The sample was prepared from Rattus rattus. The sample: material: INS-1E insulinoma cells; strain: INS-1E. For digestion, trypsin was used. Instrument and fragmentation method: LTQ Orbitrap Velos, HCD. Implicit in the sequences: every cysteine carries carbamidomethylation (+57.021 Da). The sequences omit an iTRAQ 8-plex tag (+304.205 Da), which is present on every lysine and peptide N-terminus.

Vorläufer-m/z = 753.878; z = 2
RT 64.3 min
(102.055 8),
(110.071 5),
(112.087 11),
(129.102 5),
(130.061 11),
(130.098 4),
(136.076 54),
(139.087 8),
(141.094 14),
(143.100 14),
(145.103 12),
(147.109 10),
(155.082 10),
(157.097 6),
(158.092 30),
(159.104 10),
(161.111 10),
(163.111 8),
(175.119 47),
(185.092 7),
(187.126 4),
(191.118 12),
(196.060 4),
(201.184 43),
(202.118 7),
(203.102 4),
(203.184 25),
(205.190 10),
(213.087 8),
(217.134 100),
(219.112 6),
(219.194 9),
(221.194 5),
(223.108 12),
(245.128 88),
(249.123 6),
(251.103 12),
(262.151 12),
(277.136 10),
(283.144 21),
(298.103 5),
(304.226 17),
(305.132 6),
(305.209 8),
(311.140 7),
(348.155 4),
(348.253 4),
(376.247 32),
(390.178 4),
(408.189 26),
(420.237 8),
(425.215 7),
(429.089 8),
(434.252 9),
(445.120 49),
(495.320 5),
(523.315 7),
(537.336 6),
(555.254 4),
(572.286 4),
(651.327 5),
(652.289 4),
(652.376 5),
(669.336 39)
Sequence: AFEADPFYSR (secure)
Mods: only the fixed ones | Bonds covered: 7 of 9 | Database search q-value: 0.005 | Measured neutral mass: 1505.741 Da
Annotated peaks: 245.128 y2-NH3, 136.076 immonium Y, 175.119 y1, 669.336 y5, 376.247 b1, 158.092 y1-NH3, 408.189 y3-NH3, 262.151 y2, 112.087 immonium R-NH3, 305.209 intact tag, 102.055 immonium E, 523.315 b2, 425.215 y3, 651.327 y5-H2O, 495.320 a2, 348.155 int FEA, 555.254 y4-NH3, 348.253 a1, 572.286 y4